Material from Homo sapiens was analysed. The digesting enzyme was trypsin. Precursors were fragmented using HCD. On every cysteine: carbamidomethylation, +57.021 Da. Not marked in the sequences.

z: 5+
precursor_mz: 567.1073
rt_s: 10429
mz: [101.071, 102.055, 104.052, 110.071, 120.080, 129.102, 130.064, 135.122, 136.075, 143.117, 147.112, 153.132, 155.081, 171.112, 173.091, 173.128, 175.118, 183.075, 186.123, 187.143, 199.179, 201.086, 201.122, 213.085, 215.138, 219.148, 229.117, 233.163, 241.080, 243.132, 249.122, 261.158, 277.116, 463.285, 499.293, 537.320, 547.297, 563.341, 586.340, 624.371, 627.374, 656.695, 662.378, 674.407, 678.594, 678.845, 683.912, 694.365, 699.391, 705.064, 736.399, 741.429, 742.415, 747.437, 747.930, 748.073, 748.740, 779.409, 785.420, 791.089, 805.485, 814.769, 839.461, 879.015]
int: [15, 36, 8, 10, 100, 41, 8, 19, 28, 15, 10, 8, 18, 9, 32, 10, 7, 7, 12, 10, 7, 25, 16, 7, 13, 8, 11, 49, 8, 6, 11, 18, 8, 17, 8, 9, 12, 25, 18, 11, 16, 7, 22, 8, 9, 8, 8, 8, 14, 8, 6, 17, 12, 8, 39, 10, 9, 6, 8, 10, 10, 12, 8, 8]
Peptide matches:
#1 LFEAEEQDLFKDIQSLPRNAALRK | 99%
Modified residues: none
Monoisotopic mass: 2830.4977 Da
Matched intensity: 48%
Protein match: EH domain-containing protein 1 (EHD1, Q9H4M9)
Measured neutral mass: 2830.500 Da
Matched peaks: 147.112 = y(1) | 463.285 = y(8)++ | 563.341 = y(10)++ | 627.374 = y(11)++ | 683.912 = y(12)++ | 741.429 = y(13)++ | 805.485 = y(14)++ | 537.320 = y(14)+++ | 879.015 = y(15)++ | 586.340 = y(15)+++ | 662.378 = y(17)+++ | 705.064 = y(18)+++ | 748.073 = y(19)+++ | 791.089 = y(20)+++ | 814.769 = y(21)+++ | 261.158 = b(2) | 129.102 = y(1)-H2O | 233.163 = a(2) | 101.071 = imm. Q | 102.055 = imm. E | 120.080 = imm. F